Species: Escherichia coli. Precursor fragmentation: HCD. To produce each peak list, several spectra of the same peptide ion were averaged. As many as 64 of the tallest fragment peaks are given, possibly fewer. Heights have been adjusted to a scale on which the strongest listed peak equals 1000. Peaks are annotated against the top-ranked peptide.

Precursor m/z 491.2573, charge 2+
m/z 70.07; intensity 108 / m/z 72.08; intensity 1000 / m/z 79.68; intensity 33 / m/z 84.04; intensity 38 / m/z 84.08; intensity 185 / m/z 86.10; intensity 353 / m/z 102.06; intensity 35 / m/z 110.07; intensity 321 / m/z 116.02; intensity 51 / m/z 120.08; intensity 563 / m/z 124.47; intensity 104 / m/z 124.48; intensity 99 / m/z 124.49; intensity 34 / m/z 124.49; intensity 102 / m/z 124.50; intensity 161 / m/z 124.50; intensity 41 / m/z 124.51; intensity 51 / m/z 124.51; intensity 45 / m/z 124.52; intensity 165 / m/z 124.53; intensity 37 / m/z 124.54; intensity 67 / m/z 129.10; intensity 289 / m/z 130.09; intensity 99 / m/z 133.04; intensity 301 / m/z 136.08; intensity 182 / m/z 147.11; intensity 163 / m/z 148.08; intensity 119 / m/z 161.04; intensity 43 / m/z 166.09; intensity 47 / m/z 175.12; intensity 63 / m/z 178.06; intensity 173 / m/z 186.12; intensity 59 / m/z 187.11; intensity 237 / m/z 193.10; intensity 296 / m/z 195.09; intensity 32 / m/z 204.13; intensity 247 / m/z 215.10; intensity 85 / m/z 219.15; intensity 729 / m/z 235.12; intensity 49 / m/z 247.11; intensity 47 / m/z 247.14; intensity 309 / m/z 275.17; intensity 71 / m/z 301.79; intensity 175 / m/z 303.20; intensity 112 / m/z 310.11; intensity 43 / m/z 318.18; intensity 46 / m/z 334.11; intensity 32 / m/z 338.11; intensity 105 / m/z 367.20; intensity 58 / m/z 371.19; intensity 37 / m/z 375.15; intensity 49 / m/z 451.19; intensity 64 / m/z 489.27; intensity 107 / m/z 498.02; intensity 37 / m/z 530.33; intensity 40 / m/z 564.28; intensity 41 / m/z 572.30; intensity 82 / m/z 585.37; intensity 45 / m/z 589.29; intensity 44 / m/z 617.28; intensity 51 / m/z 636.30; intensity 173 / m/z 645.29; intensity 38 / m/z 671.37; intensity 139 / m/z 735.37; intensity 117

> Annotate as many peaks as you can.
immonium V = 72.08 | immonium E-H2O = 84.04 | immonium K-NH3 = 84.08 | immonium E = 102.06 | immonium F = 120.08 | y_1-H2O+ = 129.10 | y_1-NH3+ = 130.09 | y_1+ = 147.11 | y_2-H2O+ = 186.12 | y_2-NH3+ = 187.11 | y_2+ = 204.13 | a_2+ = 219.15 | internal-VM[Oxidation] = 247.11 | b_2+ = 247.14 | y_3+ = 303.20 | internal-M[Oxidation]GE = 334.11 | internal-FVM[Oxidation]G = 451.19 | y_5+ = 489.27 | y_6-CH4SO+ = 572.30 | y_6+ = 636.30 | y_7-CH4SO+ = 671.37 | y_7+ = 735.37

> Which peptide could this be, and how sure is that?
VFVM[Oxidation]GEVGK
Conf.: almost certain
Not ruled out: nothing close

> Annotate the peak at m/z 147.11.
The peak at m/z 147.11 is assigned to y_1+, which represents the last residue (K), charge 1+.